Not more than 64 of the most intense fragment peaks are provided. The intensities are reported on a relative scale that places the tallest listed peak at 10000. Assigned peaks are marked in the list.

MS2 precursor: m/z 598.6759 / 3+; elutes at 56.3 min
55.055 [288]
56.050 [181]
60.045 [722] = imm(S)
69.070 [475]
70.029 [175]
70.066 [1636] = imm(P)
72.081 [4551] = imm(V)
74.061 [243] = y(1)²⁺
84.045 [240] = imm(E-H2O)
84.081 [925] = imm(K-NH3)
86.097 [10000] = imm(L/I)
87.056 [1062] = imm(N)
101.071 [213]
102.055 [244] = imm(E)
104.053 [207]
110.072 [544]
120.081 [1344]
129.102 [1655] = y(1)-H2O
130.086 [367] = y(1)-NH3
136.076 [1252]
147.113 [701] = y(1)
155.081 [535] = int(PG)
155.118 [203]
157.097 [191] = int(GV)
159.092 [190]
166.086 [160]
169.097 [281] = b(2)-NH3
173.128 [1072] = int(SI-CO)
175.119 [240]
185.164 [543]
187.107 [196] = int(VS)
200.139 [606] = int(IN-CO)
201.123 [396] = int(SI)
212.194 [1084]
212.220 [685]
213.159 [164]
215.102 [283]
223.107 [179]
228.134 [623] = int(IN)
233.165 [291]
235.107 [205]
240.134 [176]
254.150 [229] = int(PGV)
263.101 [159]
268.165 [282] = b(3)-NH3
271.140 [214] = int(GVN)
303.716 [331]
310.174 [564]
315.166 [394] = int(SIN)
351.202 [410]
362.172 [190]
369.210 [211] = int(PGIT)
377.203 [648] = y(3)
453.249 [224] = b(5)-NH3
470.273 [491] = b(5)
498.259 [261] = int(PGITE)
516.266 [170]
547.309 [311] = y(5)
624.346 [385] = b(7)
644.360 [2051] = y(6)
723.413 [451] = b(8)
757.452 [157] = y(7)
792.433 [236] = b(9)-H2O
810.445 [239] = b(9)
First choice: KGVNAPGVSINLPGITEK
P(correct): 99%
Modified residues: none
Molecular formula: C79H136N22O25
Calculated monoisotopic mass: 1793.0047 Da
Explained intensity: 75%
Cleavages seen: 9 of 17
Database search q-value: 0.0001
Source protein: Pyruvate kinase (FTRO_0020520, A0A3F3GXP2)
Protein's organism: Fructobacillus tropaeoli

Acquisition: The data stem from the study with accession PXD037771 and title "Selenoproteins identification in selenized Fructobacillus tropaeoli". Sampled organism(s): Fructobacillus tropaeoli. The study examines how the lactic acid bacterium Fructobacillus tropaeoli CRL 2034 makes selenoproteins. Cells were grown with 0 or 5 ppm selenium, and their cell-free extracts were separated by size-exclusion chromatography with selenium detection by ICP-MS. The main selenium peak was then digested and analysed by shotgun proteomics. Sample conditions: strain: CRL 2034; material: cell-free extract; medium: MRSf; time: 24 h growth; extract: size-exclusion chromatography selenium peak fraction, trypsin digest. enzyme=trypsin. Note that the data were acquired on Q Exactive HF with HCD fragmentation.